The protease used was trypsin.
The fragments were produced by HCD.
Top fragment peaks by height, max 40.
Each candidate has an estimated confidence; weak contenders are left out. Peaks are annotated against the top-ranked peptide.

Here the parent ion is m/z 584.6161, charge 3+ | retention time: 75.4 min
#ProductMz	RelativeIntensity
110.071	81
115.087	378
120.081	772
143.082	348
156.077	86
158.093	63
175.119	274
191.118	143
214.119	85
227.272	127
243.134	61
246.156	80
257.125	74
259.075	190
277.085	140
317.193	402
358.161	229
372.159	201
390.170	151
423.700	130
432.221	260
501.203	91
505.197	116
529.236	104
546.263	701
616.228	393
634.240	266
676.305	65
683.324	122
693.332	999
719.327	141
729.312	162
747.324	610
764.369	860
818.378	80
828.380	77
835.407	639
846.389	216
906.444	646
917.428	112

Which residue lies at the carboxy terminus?
The residue is arginine (R).

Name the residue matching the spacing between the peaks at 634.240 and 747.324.
The match is leucine or isoleucine (L/I): gap 113.084, residue mass 113.084.

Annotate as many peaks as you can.
175.119 = y1; 246.156 = y2; 317.193 = y3; 432.221 = y4; 546.263 = y5; 693.332 = y6; 764.369 = y7; 835.407 = y8; 906.444 = y9; 277.085 = b2; 390.170 = b3; 634.240 = b5; 747.324 = b6; 846.389 = b7; 917.428 = b8; 158.093 = y1-NH3; 529.236 = y5-NH3; 676.305 = y6-NH3; 818.378 = y8-NH3; 259.075 = b2-H2O; 372.159 = b3-H2O; 501.203 = b4-H2O; 616.228 = b5-H2O; 683.324 = b6-CH4SO; 729.312 = b6-H2O; 828.380 = b7-H2O; 719.327 = a6; 115.087 = int(AA-CO); 143.082 = int(AA); 214.119 = int(AAA); 243.134 = int(LE); 358.161 = int(LED); 505.197 = int(M(ox)LED); 120.081 = immonium F

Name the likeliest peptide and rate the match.
EM(ox)LEDLVAAAFNDAAR, high

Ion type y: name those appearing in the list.
y1, y2, y3, y4, y5, y6, y7, y8 and y9.

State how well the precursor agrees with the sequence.
Compared with the calculated m/z (584.6138), the error amounts to +3.9 ppm.

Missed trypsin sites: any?
Missed cleavages: none.

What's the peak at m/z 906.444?
The ion observed at m/z 906.444 is y9. It represents the last 9 residues (AAAFNDAAR), charge 1+.